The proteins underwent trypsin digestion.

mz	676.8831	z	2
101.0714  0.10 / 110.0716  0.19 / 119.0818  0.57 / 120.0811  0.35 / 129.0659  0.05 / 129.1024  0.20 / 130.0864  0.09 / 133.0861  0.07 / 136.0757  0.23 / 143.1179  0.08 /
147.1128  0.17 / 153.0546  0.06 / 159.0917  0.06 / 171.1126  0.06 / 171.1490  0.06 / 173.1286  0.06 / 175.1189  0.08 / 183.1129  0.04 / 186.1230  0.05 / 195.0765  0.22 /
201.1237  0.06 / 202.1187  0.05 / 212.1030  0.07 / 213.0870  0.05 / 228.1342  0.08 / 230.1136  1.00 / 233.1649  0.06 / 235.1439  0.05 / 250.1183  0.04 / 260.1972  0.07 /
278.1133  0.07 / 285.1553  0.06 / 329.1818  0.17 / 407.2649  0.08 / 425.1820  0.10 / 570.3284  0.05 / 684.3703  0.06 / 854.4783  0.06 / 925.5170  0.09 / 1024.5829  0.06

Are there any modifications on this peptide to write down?
No, none to report.

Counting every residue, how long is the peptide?
Number of residues: 12.

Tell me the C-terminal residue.
Lysine (K).

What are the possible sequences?
TQVVAGINYFIK (0.99)

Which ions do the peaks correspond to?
[(230.1136, "b(2)"), (120.0811, "imm F"), (136.0757, "imm Y"), (129.1024, "y(1)-H2O"), (329.1818, "b(3)"), (147.1128, "y(1)"), (101.0714, "imm Q"), (425.1820, "internal NYF"), (925.5170, "y(8)"), (130.0864, "y(1)-NH3"), (228.1342, "internal QV"), (143.1179, "internal VA-CO"), (407.2649, "y(3)"), (212.1030, "b(2)-H2O"), (278.1133, "internal NY"), (260.1972, "y(2)"), (1024.5829, "y(9)"), (171.1126, "internal VA"), (854.4783, "y(7)"), (285.1553, "internal GIN"), (684.3703, "y(5)"), (570.3284, "y(4)"), (129.0659, "internal AG"), (202.1187, "a(2)"), (213.0870, "b(2)-NH3"), (250.1183, "internal NY-CO")]